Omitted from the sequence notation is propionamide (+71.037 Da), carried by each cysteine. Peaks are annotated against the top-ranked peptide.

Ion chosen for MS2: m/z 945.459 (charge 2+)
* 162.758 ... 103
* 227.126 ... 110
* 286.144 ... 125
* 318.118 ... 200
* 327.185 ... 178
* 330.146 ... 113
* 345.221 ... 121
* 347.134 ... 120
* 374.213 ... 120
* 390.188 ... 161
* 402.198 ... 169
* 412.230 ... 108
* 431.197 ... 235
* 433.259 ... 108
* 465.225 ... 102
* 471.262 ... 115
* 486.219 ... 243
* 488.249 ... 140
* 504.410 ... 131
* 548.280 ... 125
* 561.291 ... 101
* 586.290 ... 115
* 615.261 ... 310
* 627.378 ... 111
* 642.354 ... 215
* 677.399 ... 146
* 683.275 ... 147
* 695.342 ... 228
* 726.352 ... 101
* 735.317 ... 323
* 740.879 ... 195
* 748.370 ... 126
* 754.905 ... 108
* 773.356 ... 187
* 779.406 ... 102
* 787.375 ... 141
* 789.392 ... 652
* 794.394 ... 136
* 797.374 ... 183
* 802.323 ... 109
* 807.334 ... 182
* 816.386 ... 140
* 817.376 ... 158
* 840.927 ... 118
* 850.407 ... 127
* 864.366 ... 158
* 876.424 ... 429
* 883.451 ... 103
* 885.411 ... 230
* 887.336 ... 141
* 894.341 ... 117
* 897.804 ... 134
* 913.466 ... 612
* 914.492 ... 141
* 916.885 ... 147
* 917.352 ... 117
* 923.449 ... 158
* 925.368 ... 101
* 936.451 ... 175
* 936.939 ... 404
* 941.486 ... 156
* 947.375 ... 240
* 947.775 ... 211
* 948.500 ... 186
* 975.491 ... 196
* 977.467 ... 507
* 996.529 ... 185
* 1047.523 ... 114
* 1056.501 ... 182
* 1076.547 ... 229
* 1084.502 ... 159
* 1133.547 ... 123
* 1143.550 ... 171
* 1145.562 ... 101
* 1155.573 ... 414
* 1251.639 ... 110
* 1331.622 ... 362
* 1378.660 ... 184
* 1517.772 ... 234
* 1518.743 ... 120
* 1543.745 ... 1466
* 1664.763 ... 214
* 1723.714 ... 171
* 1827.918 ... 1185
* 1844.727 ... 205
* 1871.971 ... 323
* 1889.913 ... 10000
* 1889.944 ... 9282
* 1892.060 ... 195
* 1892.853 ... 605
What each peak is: 695.342 -> y6, 794.394 -> y7 +V, 941.486 -> y8 +F, 1056.501 -> y9 +D, 1155.573 -> y10 +V, 1543.745 -> y13 +PQY, 347.134 -> b3 +CTA, 735.317 -> b6 +PQY, 923.449 -> y8-H2O, 816.386 -> b7-H2O, 936.451 -> prec-H2O²⁺, 936.939 -> prec-NH3²⁺
Candidate: CTAPQYVDFVM(ox)SSVQK (90%)
Calculated monoisotopic mass: 1888.8699 Da; Backbone bonds with an ion: 6 of 15; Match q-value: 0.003; Protein: MOB kinase activator 2 (MOB2, Q70IA6); Location: 105-120; Residues the ladder does not order: C1-A3, P4-Y6, M11-K16

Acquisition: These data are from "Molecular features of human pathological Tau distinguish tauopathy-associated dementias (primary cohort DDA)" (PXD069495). Taxonomy: Homo sapiens. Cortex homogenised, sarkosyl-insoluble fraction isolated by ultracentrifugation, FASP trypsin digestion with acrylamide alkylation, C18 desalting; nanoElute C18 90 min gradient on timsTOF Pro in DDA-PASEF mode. Conditions of this sample: material: cerebral cortex; clinical group: chronic traumatic encephalopathy; extract: sarkosyl-insoluble fraction. The protease used was trypsin. Mass spectrometer used: timsTOF Pro.